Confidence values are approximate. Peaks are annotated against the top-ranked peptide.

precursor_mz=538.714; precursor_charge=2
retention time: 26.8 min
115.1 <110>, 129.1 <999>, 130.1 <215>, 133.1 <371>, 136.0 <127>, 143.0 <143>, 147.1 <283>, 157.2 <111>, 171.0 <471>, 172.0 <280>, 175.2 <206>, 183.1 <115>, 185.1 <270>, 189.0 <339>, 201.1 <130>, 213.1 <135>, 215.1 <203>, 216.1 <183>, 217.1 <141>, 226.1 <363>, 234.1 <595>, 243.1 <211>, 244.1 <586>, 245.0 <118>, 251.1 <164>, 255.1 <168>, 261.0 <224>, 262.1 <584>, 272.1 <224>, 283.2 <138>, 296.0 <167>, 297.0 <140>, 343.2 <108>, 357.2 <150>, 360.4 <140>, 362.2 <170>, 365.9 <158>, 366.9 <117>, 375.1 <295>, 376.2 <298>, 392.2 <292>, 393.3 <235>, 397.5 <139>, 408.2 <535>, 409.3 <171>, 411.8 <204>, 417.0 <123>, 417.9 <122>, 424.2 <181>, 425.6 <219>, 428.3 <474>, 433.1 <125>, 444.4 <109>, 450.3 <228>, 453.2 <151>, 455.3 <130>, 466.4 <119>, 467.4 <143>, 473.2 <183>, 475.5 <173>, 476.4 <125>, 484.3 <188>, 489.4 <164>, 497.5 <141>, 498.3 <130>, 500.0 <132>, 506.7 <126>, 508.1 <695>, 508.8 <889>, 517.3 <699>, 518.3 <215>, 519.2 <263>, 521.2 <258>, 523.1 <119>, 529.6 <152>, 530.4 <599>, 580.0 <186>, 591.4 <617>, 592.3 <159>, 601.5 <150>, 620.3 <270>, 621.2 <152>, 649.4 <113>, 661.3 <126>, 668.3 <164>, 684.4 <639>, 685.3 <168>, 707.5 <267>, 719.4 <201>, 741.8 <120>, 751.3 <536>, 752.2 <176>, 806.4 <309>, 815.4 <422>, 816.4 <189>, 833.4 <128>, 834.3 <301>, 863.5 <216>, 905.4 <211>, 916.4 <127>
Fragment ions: y1 +K 147.1, y3 +M(ox)N 408.2, y5 +FE 684.4, y6 +M 815.4, y7 +T 916.4, b2 +C(cam)T 262.1, y1-18 129.1, y2-18 243.1, b2-18 244.1, b3-18 375.1, a1 133.1, a2 234.1, y3+i 409.3, y5+i 685.3
Proposed peptides:
* C(cam)TMFEM(ox)NK (95%)
Theoretical neutral mass: 1075.4137 Da | Bond coverage: 5 of 7 | Source protein: DM2 domain-containing protein (HKX05_07450, A0A147JBK9) | Neutral mass: 1075.413 Da | Order taken from the database: F4-E5, M6-N7

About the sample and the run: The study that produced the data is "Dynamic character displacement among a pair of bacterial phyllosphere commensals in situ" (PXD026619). Species in the dataset: Rhizobium sp. Leaf68 and Sphingomonas sp. Leaf257. The proteins were cleaved with trypsin. These are HCD spectra acquired on Orbitrap Fusion. Expect fragment mass errors of up to 0.5 m/z.